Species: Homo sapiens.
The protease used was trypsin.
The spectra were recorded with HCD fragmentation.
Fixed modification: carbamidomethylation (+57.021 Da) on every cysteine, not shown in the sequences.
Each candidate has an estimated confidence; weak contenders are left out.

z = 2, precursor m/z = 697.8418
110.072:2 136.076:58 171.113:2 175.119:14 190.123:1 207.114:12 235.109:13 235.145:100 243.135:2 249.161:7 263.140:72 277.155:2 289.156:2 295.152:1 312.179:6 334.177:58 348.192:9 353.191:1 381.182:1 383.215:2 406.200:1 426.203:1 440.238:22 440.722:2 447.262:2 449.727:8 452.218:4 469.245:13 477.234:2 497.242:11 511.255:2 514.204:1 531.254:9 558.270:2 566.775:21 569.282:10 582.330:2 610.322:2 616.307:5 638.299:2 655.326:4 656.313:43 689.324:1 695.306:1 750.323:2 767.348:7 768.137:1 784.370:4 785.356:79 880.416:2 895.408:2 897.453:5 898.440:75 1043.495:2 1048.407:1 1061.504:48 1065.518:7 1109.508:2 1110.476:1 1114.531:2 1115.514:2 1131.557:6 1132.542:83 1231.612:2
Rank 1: YVAYIESQ[Deamidated]GAHR, confident, 99%
Modified residues: deamidation on Q8; Molecular formula: C62H91N17O20; Theoretical neutral mass: 1393.6626 Da; Bonds covered: 11 of 11; Protein: Lysine-specific demethylase 4B (KDM4B, O94953); Measured neutral mass: 1393.669 Da; Order not fixed by the main ion series: none
Ions assigned: 175.119 -> y(1), 312.179 -> y(2), 383.215 -> y(3), 440.238 -> y(4), 569.282 -> y(5), 656.313 -> y(6), 785.356 -> y(7), 898.440 -> y(8), 449.727 -> y(8)++, 1061.504 -> y(9), 531.254 -> y(9)++, 1132.542 -> y(10), 566.775 -> y(10)++, 1231.612 -> y(11), 616.307 -> y(11)++, 263.140 -> b(2), 334.177 -> b(3), 497.242 -> b(4), 610.322 -> b(5), 295.152 -> y(2)-NH3, 638.299 -> y(6)-H2O, 767.348 -> y(7)-H2O, 440.722 -> y(8)-H2O++, 1043.495 -> y(9)-H2O, 1114.531 -> y(10)-H2O, 1115.514 -> y(10)-NH3, 235.145 -> a(2), 469.245 -> a(4), 582.330 -> a(5), 689.324 -> prec-NH3++, 171.113 -> int(VA), 207.114 -> int(AY-CO), 235.109 -> int(AY), 243.135 -> int(IE), 249.161 -> int(YI-CO), 277.155 -> int(YI), 348.192 -> int(AYI), 406.200 -> int(YIE), 447.262 -> int(VAYI), 477.234 -> int(AYIE), 110.072 -> H immonium, 136.076 -> Y immonium